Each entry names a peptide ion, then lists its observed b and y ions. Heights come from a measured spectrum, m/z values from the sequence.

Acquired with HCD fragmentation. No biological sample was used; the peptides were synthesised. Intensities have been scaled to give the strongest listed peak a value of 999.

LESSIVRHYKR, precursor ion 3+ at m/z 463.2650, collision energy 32
• [175.12, 120] <y(1)>
• [243.13, 80] <b(2)>
• [429.76, 20] <y(6)^2+>
• [466.28, 10] <y(3)>
• [486.30, 20] <y(7)^2+>
• [529.81, 80] <y(8)^2+>
• [573.33, 999] <y(9)^2+>
• [603.34, 30] <y(4)>
• [629.35, 130] <b(6)>
• [637.85, 569] <y(10)^2+>

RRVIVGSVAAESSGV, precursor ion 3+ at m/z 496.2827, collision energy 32
• [118.09, 250] <y(1)>
• [175.11, 400] <y(2)>
• [262.14, 80] <y(3)>
• [349.17, 20] <y(4)>
• [384.75, 20] <b(7)^2+>
• [434.28, 150] <b(8)^2+>
• [469.80, 569] <b(9)^2+>
• [505.32, 689] <b(10)^2+>
• [569.84, 999] <b(11)^2+>
• [613.35, 400] <b(12)^2+>
• [656.87, 320] <b(13)^2+>
• [685.38, 480] <b(14)^2+>
• [1009.63, 10] <b(10)>

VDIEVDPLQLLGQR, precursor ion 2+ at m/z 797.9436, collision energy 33
• [175.12, 60] <y(1)>
• [215.10, 130] <b(2)>
• [303.18, 20] <y(2)>
• [328.19, 180] <b(3)>
• [360.20, 170] <y(3)>
• [457.23, 300] <b(4)>
• [462.78, 60] <y(8)^2+>
• [473.28, 100] <y(4)>
• [520.30, 10] <y(9)^2+>
• [556.30, 40] <b(5)>
• [586.37, 110] <y(5)>
• [671.32, 30] <b(6)>
• [714.43, 80] <y(6)>
• [827.51, 30] <y(7)>
• [924.56, 999] <y(8)>
• [1009.52, 10] <b(9)>
• [1039.59, 569] <y(9)>
• [1138.66, 300] <y(10)>
• [1267.70, 180] <y(11)>
• [1380.78, 20] <y(12)>

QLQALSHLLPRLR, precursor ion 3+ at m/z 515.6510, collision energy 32
• [175.12, 280] <y(1)>
• [242.15, 120] <b(2)>
• [288.20, 40] <y(2)>
• [327.72, 40] <y(5)^2+>
• [452.80, 140] <y(7)^2+>
• [496.31, 529] <y(8)^2+>
• [541.36, 110] <y(4)>
• [552.85, 470] <y(9)^2+>
• [588.37, 859] <y(10)^2+>
• [652.40, 999] <y(11)^2+>
• [654.44, 40] <y(5)>
• [708.94, 110] <y(12)^2+>
• [767.53, 40] <y(6)>

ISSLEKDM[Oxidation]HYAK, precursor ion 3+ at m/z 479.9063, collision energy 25
• [147.11, 20] <y(1)>
• [201.12, 110] <b(2)>
• [218.15, 20] <y(2)>
• [333.16, 20] <y(5)^2+>
• [381.21, 20] <y(3)>
• [454.72, 20] <y(7)^2+>
• [519.24, 50] <y(8)^2+>
• [575.78, 60] <y(9)^2+>
• [610.78, 20] <b(10)^2+>
• [619.30, 559] <y(10)^2+>
• [662.81, 999] <y(11)^2+>
• [665.31, 20] <y(5)>
• [780.33, 20] <y(6)>
• [908.43, 10] <y(7)>

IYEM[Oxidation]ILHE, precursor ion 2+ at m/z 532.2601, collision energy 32
• [148.06, 20] <y(1)>
• [277.15, 300] <b(2)>
• [285.12, 999] <y(2)>
• [398.20, 390] <y(3)>
• [406.20, 50] <b(3)>
• [475.72, 190] <y(7)^2+>
• [511.29, 230] <y(4)>
• [553.23, 170] <b(4)>
• [658.32, 390] <y(5)>
• [666.32, 120] <b(5)>
• [787.37, 999] <y(6)>
• [950.43, 829] <y(7)>